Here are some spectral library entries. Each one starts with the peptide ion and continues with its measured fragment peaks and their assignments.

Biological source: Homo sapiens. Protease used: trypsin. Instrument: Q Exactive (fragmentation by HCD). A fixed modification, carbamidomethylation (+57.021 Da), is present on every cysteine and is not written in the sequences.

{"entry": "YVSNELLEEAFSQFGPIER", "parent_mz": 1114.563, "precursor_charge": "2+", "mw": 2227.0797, "data": [[175.121, 19, "y1"], [202.084, 12, "internal-SN"], [235.147, 26, "a2"], [244.095, 9, "internal-NE"], [263.142, 15, "b2"], [304.165, 12, "y2"], [331.127, 26, "internal-SNE"], [357.177, 11], [427.189, 11], [430.199, 7, "internal-VSNE"], [444.213, 21, "internal-SNEL"], [514.305, 23, "y4"], [515.299, 8], [543.282, 6], [548.247, 7], [557.301, 9], [571.327, 49, "y5"], [576.235, 11, "b5-NH3"], [593.267, 18, "b5"], [601.337, 14], [607.280, 7], [661.327, 11], [680.462, 9], [688.335, 7, "b6-H2O"], [689.324, 9, "b6-NH3"], [706.346, 12, "b6"], [718.397, 32, "y6"], [720.362, 9], [802.408, 7, "b7-NH3"], [819.422, 7, "b7"], [843.444, 7], [846.459, 21, "y7"], [933.491, 58, "y8"], [942.510, 7], [1041.573, 7], [1080.560, 60, "y9"], [1151.602, 67, "y10"], [1152.578, 41], [1153.534, 11], [1170.625, 8], [1262.656, 7], [1263.635, 7, "y11-NH3"], [1280.646, 69, "y11"], [1282.617, 11], [1284.725, 9], [1285.727, 12], [1298.697, 17], [1391.707, 12], [1392.632, 10], [1397.751, 16], [1409.659, 100], [1484.824, 8], [1485.827, 15], [1486.795, 9], [1510.840, 10], [1522.739, 84], [1635.811, 34], [1657.967, 8], [1764.986, 10], [1765.742, 9], [1781.967, 6], [1783.000, 17], [1965.893, 10], [1967.002, 10]]}
Confidence: 0.99